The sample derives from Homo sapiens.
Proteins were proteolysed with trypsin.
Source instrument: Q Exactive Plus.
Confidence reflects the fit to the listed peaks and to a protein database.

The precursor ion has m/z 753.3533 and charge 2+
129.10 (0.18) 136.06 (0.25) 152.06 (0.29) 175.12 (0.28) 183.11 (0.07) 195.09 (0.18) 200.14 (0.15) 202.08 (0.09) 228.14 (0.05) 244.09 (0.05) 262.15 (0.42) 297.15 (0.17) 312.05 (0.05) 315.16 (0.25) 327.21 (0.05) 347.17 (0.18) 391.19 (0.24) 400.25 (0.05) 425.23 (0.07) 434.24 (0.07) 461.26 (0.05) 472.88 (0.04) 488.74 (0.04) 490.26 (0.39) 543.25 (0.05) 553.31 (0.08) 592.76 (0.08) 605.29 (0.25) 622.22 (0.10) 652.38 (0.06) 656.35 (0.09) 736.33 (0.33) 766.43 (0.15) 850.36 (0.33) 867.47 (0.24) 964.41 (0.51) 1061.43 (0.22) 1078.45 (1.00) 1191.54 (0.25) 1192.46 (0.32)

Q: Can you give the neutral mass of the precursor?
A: It is 1504.692 Da, since (m/z − 1.00728) × 2 gives that value.

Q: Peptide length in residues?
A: Number of residues: 13.

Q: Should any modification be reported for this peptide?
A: No modifications to list.

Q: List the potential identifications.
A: LSNLNNNMDVESR - almost certain

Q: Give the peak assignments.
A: 1078.45 is y9 | 964.41 is y8 | 262.15 is y2 | 490.26 is y4 | 850.36 is y7 | 736.33 is y6 | 175.12 is y1 | 1191.54 is y10 | 315.16 is b3 | 605.29 is y5 | 391.19 is y3 | 1061.43 is y9-NH3 | 297.15 is b3-H2O | 202.08 is internal-SN | 183.11 is b2-H2O

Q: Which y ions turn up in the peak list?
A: y1, y2, y3, y4, y5, y6, y7, y8, y9 and y10.

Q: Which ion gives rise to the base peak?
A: The peak at m/z 1078.45 comes from y9, that is, the last 9 residues (NNNMDVESR), charge 1+.

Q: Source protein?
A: Protein transport protein Sec16A (SEC16A, O15027), residues 1709 to 1721.